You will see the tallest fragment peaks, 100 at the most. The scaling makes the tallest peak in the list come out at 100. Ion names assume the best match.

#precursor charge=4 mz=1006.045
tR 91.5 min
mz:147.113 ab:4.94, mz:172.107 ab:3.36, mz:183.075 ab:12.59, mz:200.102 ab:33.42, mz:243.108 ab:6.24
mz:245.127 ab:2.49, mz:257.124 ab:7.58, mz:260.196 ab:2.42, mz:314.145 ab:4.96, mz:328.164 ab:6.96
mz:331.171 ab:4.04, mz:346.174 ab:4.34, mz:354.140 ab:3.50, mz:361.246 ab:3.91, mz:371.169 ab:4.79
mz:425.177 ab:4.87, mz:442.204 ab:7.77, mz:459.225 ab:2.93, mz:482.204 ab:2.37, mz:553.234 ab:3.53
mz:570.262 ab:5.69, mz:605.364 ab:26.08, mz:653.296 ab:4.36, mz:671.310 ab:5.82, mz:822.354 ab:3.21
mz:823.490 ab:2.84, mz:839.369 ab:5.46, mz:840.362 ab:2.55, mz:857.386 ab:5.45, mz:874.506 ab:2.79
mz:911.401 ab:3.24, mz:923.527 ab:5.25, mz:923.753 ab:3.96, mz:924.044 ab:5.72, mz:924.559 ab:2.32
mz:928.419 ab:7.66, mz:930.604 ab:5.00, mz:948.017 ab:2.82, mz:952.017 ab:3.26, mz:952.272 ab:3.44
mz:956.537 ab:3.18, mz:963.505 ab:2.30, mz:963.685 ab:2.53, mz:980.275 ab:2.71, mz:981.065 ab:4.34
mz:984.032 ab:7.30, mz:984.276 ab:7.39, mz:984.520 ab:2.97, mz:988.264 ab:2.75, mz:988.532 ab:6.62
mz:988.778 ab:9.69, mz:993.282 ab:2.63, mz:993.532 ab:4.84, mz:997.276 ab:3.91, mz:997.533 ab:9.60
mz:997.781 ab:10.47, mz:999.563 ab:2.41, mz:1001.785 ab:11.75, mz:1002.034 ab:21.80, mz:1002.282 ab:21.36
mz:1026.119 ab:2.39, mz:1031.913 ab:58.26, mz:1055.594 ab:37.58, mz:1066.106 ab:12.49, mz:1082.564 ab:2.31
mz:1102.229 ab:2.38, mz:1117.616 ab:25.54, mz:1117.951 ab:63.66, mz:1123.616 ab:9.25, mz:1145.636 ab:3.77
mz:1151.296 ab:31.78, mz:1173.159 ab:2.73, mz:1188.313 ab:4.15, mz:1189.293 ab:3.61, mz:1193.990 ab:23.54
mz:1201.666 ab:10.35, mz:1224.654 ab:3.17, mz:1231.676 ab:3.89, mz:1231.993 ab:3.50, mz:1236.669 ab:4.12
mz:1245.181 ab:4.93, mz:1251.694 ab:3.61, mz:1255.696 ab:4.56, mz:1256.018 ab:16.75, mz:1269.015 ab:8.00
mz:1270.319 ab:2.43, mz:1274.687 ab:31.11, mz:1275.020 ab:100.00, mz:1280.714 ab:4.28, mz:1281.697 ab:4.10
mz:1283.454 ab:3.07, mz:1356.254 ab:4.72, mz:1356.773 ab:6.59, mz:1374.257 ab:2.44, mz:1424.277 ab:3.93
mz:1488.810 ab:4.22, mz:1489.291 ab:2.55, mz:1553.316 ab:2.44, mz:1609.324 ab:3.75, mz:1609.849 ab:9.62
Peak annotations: 147.113 y1, 172.107 a2, 183.075 b2-NH3, 200.102 b2, 243.108 internal QGG, 245.127 internal PF, 257.124 b3, 260.196 y2, 314.145 b4, 328.164 internal PFT-H2O, 346.174 internal PFT, 361.246 y3, 371.169 internal QGGQ, 425.177 b5-NH3, 442.204 b5, 553.234 b6-NH3, 570.262 b6, 605.364 y5, 653.296 b7-H2O, 671.310 b7, 823.490 y14²⁺, 839.369 b8-H2O, 840.362 b8-NH3, 857.386 b8, 911.401 b9-NH3, 928.419 b9, 930.604 y8, 956.537 y26³⁺, 981.065 y17²⁺, 999.563 y27³⁺, 1001.785 prec-NH3⁴⁺, 1002.034 prec-NH3⁴⁺ M+1, 1002.282 prec-NH3⁴⁺ M+2, 1031.913 y28³⁺, 1055.594 y29³⁺, 1066.106 y19²⁺, 1117.616 y30³⁺, 1117.951 y30³⁺ M+1, 1123.616 y20²⁺, 1151.296 y31³⁺, 1173.159 y21²⁺, 1193.990 y32³⁺, 1201.666 y22²⁺, 1236.669 y33³⁺, 1255.696 y34³⁺, 1274.687 y35³⁺, 1275.020 y35³⁺ M+1, 1356.254 y25²⁺
Peptide: AQGGQQTWAPERPLVGVN(+0.98)GLDVTSLRPFDLVIPFTIK (0.99)
Chemical formula: C184H290N48O53
Share of listed intensity explained: 74%
Cleavages seen: 22 of 36
Protein: Filamin-A (FLNA, P21333)
Observed mass: 4020.151 Da
Order taken from the database: A1-Q2, P13-V15, G19-L20, D21-T23, S24-D29, L30-I32, P33-F34

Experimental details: Organism(s): Homo sapiens. MS2 fragmentation method: HCD.